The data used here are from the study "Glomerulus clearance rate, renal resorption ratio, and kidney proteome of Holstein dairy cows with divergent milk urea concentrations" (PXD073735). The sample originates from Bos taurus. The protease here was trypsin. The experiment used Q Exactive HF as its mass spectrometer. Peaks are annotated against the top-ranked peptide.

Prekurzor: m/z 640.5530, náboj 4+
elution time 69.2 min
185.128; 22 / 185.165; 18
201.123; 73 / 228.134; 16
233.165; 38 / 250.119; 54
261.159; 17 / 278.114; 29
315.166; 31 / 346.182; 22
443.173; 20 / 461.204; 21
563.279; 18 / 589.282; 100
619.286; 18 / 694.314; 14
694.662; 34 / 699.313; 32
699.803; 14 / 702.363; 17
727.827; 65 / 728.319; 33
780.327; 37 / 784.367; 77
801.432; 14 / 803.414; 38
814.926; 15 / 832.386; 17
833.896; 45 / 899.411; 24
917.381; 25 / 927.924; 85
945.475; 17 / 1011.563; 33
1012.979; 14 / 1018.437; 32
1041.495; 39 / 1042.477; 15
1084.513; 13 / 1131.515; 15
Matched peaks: y3 +NGR at 346.18, y4 +D at 461.20, y7 +GFD at 780.33, y8 +H at 917.38, y9 +T at 1018.44, y10 +I at 1131.52, y12++ +HE at 699.31, y13++ +G at 727.83, y14++ +I at 784.37, y15++ +V at 833.90, y16++ +M at 899.41, y17++ +G at 927.92, y19++ +GI at 1012.98, y20++ +G at 1041.50, y20+++ at 694.66, b2 +SL at 201.12, b3 +N at 315.17, LN internal at 228.13, NY-CO internal at 250.12, NY internal at 278.11
Putative IDs: {"SLNYGGIGMVIGHEITHGFDDNGR": "90%"}
PTMs: none
Formula: C110H167N33O36S
Mass error: -5.6 ppm
Bonds covered: 16 of 23
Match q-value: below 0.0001
Source protein: Neprilysin (MME, E1BPL8)
Position in protein: 572-595
Residues whose order the peaks leave open: S1-L2, G6-I7, H13-E14, G18-D20, N22-R24
Another precursor seems to contribute: LFTFHADIC[Propionamide]TLPDTEK (3+), giving b2 at 261.16, y5 at 589.28, y6 at 702.36, y7 at 803.41, b8 at 945.48